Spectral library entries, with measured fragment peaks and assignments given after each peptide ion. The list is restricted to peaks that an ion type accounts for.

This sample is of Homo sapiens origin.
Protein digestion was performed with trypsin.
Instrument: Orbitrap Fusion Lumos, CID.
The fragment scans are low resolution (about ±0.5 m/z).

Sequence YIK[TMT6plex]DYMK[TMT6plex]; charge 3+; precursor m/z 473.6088
249.2/157 <a2> | 277.1/94 <b2> | 375.2/138 <b4^2> | 376.2/647 <y1> | 377.3/97 <y1 isotope> |
456.8/675 <b5^2> | 467.7/322 <parent-H2O^3> | 507.3/1000 <y2> | 508.4/165 <y2 isotope> | 522.3/288 <b6^2> |
571.9/809 <y5^2> | 634.4/90 <b3> | 670.4/92 <y3> | 749.4/109 <b4>
Confidence: 95%

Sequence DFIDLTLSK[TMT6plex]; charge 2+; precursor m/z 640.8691
263.0/40 <b2> | 376.2/595 <y1> | 377.3/48 <y1 isotope> | 463.3/1000 <y2> | 464.2/86 <y2 isotope> |
491.2/48 <b4> | 492.1/13 <b4 isotope> | 509.9/47 <y7^2> | 576.3/250 <y3> | 577.3/35 <y3 isotope> |
586.2/25 <b5-H2O> | 604.2/171 <b5> | 605.2/32 <b5 isotope> | 632.0/230 <parent-H2O^2> | 677.4/276 <y4> |
678.3/46 <y4 isotope> | 687.3/80 <b6-H2O> | 705.3/173 <b6> | 706.4/34 <b6 isotope> | 800.4/445 <b7-H2O> |
801.4/118 <b7-H2O isotope> | 818.4/307 <b7> | 819.3/99 <b7 isotope> | 887.4/142 <b8-H2O> | 905.4/434 <b8 or y6>
Confidence: 99%

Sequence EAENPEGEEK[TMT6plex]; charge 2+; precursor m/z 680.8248
330.1/111 <b3> | 376.1/173 <y1> | 426.1/149 <b4-H2O> | 444.2/158 <b4> | 459.3/705 <y6^2> |
505.4/526 <y2> | 516.3/270 <y7^2> | 580.8/188 <y8^2> | 634.2/163 <y3> | 671.6/84 <parent-H2O^2> |
691.4/501 <y4> | 820.3/85 <y5> | 856.2/92 <b8> | 917.4/1000 <y6> | 918.5/194 <y6 isotope> |
1031.5/141 <y7>
Confidence: 99%

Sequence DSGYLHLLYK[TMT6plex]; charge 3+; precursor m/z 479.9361
175.1/73 <a2> | 203.1/110 <b2> | 242.1/21 <b3-H2O> | 270.3/156 <y2^2> | 376.2/149 <y1> |
377.2/49 <y1 isotope> | 395.1/35 <a4> | 423.1/47 <b4> | 441.5/347 <y9^3 or b8-H2O^2> | 450.5/430 <b8^2> |
474.2/331 <parent-H2O^3> | 508.3/162 <y6^2> | 532.0/110 <b9^2> | 539.3/413 <y2> | 540.3/182 <y2 isotope> |
590.1/99 <y7^2> | 618.7/1000 <y8^2> | 899.4/26 <b8>
Confidence: 99%